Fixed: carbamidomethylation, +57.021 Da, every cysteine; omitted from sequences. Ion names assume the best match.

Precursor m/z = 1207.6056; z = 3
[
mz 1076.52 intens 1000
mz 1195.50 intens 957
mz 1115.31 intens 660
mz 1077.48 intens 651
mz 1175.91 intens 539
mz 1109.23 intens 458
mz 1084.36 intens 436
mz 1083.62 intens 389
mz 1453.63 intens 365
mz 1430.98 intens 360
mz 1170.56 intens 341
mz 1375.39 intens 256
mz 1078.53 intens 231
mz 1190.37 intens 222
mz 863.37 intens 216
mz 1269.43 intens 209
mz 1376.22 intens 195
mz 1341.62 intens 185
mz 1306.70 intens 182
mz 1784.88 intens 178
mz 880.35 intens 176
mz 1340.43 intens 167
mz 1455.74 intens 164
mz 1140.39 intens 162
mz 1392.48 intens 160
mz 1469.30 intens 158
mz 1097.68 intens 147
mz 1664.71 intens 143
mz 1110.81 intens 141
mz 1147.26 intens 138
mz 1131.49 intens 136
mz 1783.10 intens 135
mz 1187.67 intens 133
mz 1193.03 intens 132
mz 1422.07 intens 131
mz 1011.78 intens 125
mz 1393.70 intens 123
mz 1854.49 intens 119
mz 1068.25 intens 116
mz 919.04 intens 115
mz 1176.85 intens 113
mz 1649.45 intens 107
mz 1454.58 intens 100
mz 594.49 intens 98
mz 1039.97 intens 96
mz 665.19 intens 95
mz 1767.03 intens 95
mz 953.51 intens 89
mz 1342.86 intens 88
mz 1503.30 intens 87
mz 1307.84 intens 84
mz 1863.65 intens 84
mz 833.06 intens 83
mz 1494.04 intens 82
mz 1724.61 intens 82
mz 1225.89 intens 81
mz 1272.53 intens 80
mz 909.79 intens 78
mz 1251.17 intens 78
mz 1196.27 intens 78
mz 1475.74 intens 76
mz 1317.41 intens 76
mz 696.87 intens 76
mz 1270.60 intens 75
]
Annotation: 1076.52 -> y10 | 1115.31 -> y33^3+ | 1077.48 -> y10 isotope | 1175.91 -> y24^2+ | 1083.62 -> y22^2+ | 1453.63 -> b13 | 1170.56 -> b10 | 1375.39 -> y27^2+ | 863.37 -> y8-NH3 | 1269.43 -> b11 | 1306.70 -> y26^2+ | 880.35 -> y8 | 1340.43 -> b12 | 1140.39 -> y23^2+ | 1392.48 -> y13 | 1664.71 -> y16 | 1011.78 -> y20^2+ | 1649.45 -> b33^2+ | 1454.58 -> b13 isotope | 1039.97 -> y21^2+ | 665.19 -> y6 | 1503.30 -> y30^2+ | 833.06 -> y16^2+ | 1272.53 -> b25^2+ | 909.79 -> y18-H2O^2+ | 1475.74 -> y14-H2O | 696.87 -> y13^2+ | 1270.60 -> b11 isotope
Call: YLSYSGAQHYVAISGNAATGNTTSKPVTNSQGAFR with an M+2 precursor
Estimated probability: 98%
Modifications: none | Calculated mass: 3617.7499 Da | Matched intensity: 52% | Backbone bonds with an ion: 16 of 34 | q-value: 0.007 | Organism: Lactiplantibacillus plantarum | Residues whose order the peaks leave open: Y1-L2, S3-S5, G6-Q8, N16-T19, G20-T22, T23-K25, P26-V27, T28-N29, S30-A33, F34-R35

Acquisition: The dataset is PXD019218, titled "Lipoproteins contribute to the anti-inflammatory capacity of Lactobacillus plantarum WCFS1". In terms of species, the sample is from Lactiplantibacillus plantarum WCFS1. Digestion protease: trypsin. Peptides were fragmented with CID and the spectra were recorded on LTQ Orbitrap. Low-resolution MS/MS; allow 0.5 m/z on fragment masses.